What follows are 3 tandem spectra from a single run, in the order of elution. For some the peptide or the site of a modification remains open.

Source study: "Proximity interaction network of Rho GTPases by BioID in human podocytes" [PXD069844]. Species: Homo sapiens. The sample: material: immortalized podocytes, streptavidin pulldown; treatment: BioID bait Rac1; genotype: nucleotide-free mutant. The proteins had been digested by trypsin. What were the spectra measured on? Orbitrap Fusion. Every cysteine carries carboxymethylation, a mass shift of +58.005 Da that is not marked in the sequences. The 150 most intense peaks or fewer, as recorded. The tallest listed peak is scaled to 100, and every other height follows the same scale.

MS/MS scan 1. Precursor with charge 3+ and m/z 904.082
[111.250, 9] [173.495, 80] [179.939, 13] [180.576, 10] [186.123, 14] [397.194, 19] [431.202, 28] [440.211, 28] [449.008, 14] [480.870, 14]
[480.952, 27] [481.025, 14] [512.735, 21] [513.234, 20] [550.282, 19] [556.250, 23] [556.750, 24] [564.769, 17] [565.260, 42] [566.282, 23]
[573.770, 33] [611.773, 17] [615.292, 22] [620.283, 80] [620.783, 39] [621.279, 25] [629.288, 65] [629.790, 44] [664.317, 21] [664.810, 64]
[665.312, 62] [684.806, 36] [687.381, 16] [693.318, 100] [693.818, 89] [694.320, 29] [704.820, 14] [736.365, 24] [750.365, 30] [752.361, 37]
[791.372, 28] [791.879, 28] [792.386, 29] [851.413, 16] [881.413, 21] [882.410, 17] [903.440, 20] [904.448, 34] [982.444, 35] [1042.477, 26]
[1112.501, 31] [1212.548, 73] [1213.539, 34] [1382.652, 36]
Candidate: (fo)-RVEHNQSYSQAGITETEWTSGSSK (prob. 70%)
Neutral mass: 2709.224 Da
Identified fragments:
b7-H2O^2 431.202
b7^2 440.211
b8-H2O^2 512.735
b8-H2O^2 M+1 513.234
b4 550.282
y10^2 556.250
b9-NH3^2 556.750
b9^2 565.260
y6 566.282
b10-H2O^2 620.283
b10-H2O^2 M+1 620.783
b10^2 629.288
b10^2 M+1 629.790
b5 664.317
b11^2 664.810
b11^2 M+1 665.312
b12-NH3^2 684.806
b12^2 693.318
b12^2 M+1 693.818
b12^2 M+2 694.320
y7 752.361
y15^2 791.372
y15^2 M+1 791.879
y15^2 M+2 792.386
y8 881.413
y8 M+1 882.410
y9 982.444
b8 1042.477
y11 1212.548
y13 1382.652

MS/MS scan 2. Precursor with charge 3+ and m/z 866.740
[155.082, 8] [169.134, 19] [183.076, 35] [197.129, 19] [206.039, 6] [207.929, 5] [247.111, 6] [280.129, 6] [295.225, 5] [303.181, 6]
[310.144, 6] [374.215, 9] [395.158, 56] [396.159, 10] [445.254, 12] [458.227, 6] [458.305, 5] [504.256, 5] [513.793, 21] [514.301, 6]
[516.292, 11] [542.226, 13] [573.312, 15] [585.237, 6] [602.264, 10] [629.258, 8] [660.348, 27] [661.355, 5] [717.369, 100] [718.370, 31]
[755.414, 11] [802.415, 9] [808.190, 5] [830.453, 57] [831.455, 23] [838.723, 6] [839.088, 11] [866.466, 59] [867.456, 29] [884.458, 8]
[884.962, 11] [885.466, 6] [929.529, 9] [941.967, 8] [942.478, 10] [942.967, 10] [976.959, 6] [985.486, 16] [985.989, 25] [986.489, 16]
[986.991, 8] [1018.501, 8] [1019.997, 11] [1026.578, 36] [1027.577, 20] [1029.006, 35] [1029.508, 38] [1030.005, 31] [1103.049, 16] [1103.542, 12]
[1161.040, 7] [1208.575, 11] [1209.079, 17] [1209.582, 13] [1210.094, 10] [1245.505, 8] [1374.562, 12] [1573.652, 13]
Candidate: (fo)-GPPDFSSDEEREPTPVLGSGAAAAGR (prob. 90%)
Explained intensity: 76%
Bonds covered: 20 of 25
Organism: Homo sapiens
Neutral mass: 2597.198 Da
Identified fragments:
a2 155.082
int(PV-CO) 169.134
b2 183.076
int(PV) 197.129
b3 280.129
y3 303.181
int(PPD) 310.144
y4 374.215
b4 395.158
b4 M+1 396.159
y5 445.254
y12^2 513.793
y6 516.292
b5 542.226
y7 573.312
b6 629.258
y8 660.348
y8 M+1 661.355
y9 717.369
y9 M+1 718.370
y16^2 755.414
y10 830.453
y10 M+1 831.455
y18^2 884.458
y18^2 M+1 884.962
y18^2 M+2 885.466
y11 929.529
y19^2 941.967
y20-NH3^2 976.959
y20^2 985.486
y20^2 M+1 985.989
y20^2 M+2 986.489
y20^2 M+3 986.991
y21-H2O^2 1019.997
y12 1026.578
y12 M+1 1027.577
y21^2 1029.006
y21^2 M+1 1029.508
y21^2 M+2 1030.005
y24^2 1208.575
y24^2 M+1 1209.079
y24^2 M+2 1209.582
b11 1245.505
b12 1374.562

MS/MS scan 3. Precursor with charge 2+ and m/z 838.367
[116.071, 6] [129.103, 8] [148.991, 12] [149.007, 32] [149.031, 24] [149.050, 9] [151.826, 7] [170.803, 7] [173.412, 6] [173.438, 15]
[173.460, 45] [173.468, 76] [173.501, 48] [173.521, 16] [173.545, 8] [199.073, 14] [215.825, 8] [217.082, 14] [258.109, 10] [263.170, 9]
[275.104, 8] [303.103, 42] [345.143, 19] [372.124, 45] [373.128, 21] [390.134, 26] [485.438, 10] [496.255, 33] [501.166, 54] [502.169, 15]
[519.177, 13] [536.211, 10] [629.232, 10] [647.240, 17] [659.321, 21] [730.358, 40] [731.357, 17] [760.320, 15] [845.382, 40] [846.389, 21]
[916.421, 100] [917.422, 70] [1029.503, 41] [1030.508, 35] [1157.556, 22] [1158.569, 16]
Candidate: (fo)-CLSEQIADAYSSFR (prob. 90%)
Explained intensity: 69%
Bonds covered: 9 of 13
Organism: Homo sapiens
Neutral mass: 1674.719 Da
Identified fragments:
int(SE-H2O) 199.073
int(SE) 217.082
int(EQ) 258.109
a2 275.104
b2 303.103
int(SEQ) 345.143
b3-H2O 372.124
b3-H2O M+1 373.128
b3 390.134
y4 496.255
b4-H2O 501.166
b4-H2O M+1 502.169
b4 519.177
b5-H2O 629.232
b5 647.240
y5 659.321
y6 730.358
y6 M+1 731.357
b6 760.320
y7 845.382
y7 M+1 846.389
y8 916.421
y8 M+1 917.422
y9 1029.503
y9 M+1 1030.508
y10 1157.556
y10 M+1 1158.569